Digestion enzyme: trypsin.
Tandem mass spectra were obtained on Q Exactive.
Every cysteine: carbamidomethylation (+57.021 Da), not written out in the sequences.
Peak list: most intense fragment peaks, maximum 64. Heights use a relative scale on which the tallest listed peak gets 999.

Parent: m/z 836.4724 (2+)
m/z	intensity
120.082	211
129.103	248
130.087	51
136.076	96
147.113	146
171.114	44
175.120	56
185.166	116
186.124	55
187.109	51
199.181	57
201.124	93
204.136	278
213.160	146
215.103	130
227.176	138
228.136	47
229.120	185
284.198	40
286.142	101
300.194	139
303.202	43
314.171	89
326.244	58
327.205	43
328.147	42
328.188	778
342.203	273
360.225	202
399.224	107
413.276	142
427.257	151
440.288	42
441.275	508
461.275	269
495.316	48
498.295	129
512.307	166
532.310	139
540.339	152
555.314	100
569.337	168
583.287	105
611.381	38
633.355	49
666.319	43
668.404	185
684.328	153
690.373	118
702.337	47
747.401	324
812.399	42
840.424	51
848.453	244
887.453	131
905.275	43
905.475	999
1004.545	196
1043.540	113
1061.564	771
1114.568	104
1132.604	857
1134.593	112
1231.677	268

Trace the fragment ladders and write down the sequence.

The precursor sits at m/z 836.4724 with charge 2+, so the neutral mass is 1670.930 Da.

With water plus a proton (19.018) as the starting point, the y ladder from the C-terminus reads:
y1 147.113: +128.095 = K
y2 204.136: +57.023 = G
y3 303.202: +99.066 = V
y4 360.225: +57.023 = G
y5 461.275: +101.050 = T
y6 532.310: +71.035 = A
y7 633.355: +101.045 = T
y8 690.373: +57.018 = G
y9 747.401: +57.028 = G
y10 848.453: +101.052 = T
y11 905.475: +57.022 = G
y12 1004.545: +99.070 = V
y13 1061.564: +57.019 = G
y14 1132.604: +71.040 = A
y15 1231.677: +99.073 = V
Remaining mass between the last y ion and MH+: 440.26 = residues not identified by this step

Reading the b ions from the N-terminus, with a proton (1.007) as the start:
b2 215.103: +214.096 = perhaps D + V (order unknown)
b3 328.188: +113.085 = L/I
b4 441.275: +113.087 = L/I
b5 540.339: +99.064 = V
b6 611.381: +71.042 = A
b7 668.404: +57.023 = G

Putting the steps together: (214.096 Da)LLVAGVGTGGTATGVGK. This is not a full sequence. Each L may be isoleucine.

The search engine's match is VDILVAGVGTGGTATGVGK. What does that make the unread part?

The gap of 214.096 is VD, calculated 214.095.
Calculated mass 1670.920 Da; observed 1670.930 Da.

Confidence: 99%
Annotated peaks: 129.103 y1-H2O; 130.087 y1-NH3; 147.113 y1; 171.114 internal VA; 185.166 internal LV-CO; 186.124 y2-H2O; 187.109 a2; 199.181 internal IL-CO; 201.124 internal DI-CO; 204.136 y2; 213.160 internal LV; 215.103 b2; 227.176 internal IL; 228.136 internal VAG; 229.120 internal DI; 284.198 internal LVA; 300.194 a3; 303.202 y3; 326.244 internal ILV; 327.205 internal VAGV; 328.188 b3; 342.203 internal DIL; 360.225 y4; 413.276 a4; 441.275 b4; 461.275 y5; 532.310 y6; 540.339 b5; 611.381 b6; 633.355 y7; 668.404 b7; 690.373 y8; 747.401 y9; 848.453 y10; 887.453 y11-H2O; 905.475 y11; 1004.545 y12; 1043.540 y13-H2O; 1061.564 y13; 1132.604 y14; 1231.677 y15